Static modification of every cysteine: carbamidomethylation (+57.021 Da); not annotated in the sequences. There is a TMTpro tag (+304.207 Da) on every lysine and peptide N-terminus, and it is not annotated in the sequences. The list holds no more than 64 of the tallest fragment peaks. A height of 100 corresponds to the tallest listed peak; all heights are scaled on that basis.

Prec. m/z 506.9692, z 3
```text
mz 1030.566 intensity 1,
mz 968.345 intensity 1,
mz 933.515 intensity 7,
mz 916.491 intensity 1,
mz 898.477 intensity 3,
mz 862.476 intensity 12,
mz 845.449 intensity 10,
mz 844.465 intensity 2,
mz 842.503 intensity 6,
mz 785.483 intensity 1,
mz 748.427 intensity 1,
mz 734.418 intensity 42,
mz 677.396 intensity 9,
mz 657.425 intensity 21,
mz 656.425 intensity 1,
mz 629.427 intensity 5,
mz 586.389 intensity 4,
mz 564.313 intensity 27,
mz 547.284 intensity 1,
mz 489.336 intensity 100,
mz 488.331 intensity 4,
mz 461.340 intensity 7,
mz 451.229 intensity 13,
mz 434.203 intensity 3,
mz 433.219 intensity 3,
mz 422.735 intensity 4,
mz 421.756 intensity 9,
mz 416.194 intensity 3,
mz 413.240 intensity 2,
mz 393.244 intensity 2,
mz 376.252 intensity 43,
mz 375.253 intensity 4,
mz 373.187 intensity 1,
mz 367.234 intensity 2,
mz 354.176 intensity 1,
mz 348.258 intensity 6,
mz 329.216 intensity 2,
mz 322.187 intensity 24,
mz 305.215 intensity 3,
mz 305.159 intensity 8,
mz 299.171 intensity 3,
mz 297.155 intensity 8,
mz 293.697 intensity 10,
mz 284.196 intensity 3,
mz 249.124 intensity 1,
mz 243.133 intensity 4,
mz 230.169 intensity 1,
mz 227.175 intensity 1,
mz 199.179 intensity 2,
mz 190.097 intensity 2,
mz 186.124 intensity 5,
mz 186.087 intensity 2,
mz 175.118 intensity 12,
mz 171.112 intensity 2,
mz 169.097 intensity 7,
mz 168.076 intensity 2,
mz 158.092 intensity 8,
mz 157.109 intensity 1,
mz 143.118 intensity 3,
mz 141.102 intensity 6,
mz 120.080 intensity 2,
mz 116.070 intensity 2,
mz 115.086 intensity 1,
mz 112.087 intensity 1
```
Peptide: ALPAQGLIEFR [0.99]
PTMs: only the fixed ones | Precursor mass error: -2.2 ppm | Cleavages seen: 10 of 10 | Observed mass: 1517.886 Da | Cleavage: one end was not made by the enzyme | Residues the ladder does not order: none
Peaks accounted for: immonium R-NH3 (112.087) | immonium F (120.080) | int. PA-CO (141.102) | int. GL-CO (143.118) | y1-H2O+ (157.109) | y1-NH3+ (158.092) | int. PA (169.097) | int. GL (171.112) | y1+ (175.118) | int. QG (186.087) | int. LI-CO (199.179) | int. LI (227.175) | int. IE (243.133) | int. GLI (284.196) | int. PAQ (297.155) | int. QGL (299.171) | y2-NH3+ (305.159) | whole tag (305.215) | y2+ (322.187) | a1+ (348.258) | int. PAQG (354.176) | b1+ (376.252) | int. GLIE (413.240) | y7-H2O++ (422.735) | y3-H2O+ (433.219) | y3-NH3+ (434.203) | y3+ (451.229) | a2+ (461.340) | b2+ (489.336) | y4-NH3+ (547.284) | y4+ (564.313) | b3+ (586.389) | a4+ (629.427) | b4+ (657.425) | y5+ (677.396) | y6+ (734.418) | b5+ (785.483) | b6+ (842.503) | y7-H2O+ (844.465) | y7-NH3+ (845.449) | y7+ (862.476) | y8-NH3+ (916.491) | y8+ (933.515) | y9+ (1030.566)

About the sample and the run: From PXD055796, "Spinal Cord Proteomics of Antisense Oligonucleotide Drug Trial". The sample analysed here came from Homo sapiens. Experimental condition: run type: fraction series; material: spinal cord tissue; extract: high-pH reversed-phase peptide fraction; fraction: 06. Peptides were generated by digestion with trypsin. The instrument in this experiment was Orbitrap Astral; ions were fragmented by HCD.